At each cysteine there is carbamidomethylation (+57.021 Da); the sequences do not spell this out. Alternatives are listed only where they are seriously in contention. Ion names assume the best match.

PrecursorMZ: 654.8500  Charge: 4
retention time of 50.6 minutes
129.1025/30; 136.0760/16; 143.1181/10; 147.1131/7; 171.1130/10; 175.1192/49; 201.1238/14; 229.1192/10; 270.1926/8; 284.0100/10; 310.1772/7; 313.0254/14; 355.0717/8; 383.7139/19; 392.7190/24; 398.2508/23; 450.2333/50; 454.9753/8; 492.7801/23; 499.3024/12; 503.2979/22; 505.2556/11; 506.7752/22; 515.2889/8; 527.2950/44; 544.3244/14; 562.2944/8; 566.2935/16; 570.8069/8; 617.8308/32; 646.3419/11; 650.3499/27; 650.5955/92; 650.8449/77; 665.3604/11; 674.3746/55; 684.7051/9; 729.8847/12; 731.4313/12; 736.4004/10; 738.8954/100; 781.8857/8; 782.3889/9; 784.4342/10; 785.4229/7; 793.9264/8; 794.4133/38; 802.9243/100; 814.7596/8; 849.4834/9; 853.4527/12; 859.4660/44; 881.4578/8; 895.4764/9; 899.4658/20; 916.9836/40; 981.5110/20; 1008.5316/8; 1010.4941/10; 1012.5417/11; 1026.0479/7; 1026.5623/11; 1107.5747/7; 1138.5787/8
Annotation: 136.08 (imm(Y)); 143.12 (internal AV-CO); 171.11 (internal AV); 175.12 (y1); 201.12 (internal DL-CO); 229.12 (internal DL); 270.19 (b2); 383.71 (b6-H2O²⁺); 392.72 (b6²⁺); 398.25 (b3); 450.23 (b7²⁺); 499.30 (a4); 503.30 (y8²⁺); 506.78 (b8²⁺); 527.30 (b4); 562.29 (b9-NH3²⁺); 566.29 (y4); 570.81 (b9²⁺); 617.83 (y10²⁺); 650.35 (p-H2O⁴⁺); 650.60 (p-NH3⁴⁺); 650.84 (p-NH3⁴⁺ 13C); 665.36 (y5); 674.37 (y11²⁺); 729.88 (y12-H2O²⁺); 736.40 (y6); 738.90 (y12²⁺); 784.43 (b6); 793.93 (y13-H2O²⁺); 794.41 (y13-NH3²⁺); 802.92 (y13²⁺); 814.76 (b20³⁺); 849.48 (y7); 859.47 (y14²⁺); 899.47 (b7); 916.98 (y15²⁺); 1012.54 (b8); 1026.05 (b17²⁺); 1107.57 (b18²⁺)
ID: RLQEKEDLQELNDRLAVYIDR
P(correct): 99%
Modified residues: none; Chemical formula: C112H186N34O38; Calculated mass: 2615.3667 Da; Protein: Prelamin-A/C (LMNA, P02545); Residues: 28-48; Organism: Homo sapiens; Order taken from the database: R1-L2, K5-E6, N12-D13, I19-D20

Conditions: The sample material stems from Homo sapiens. Which fragmentation method? HCD.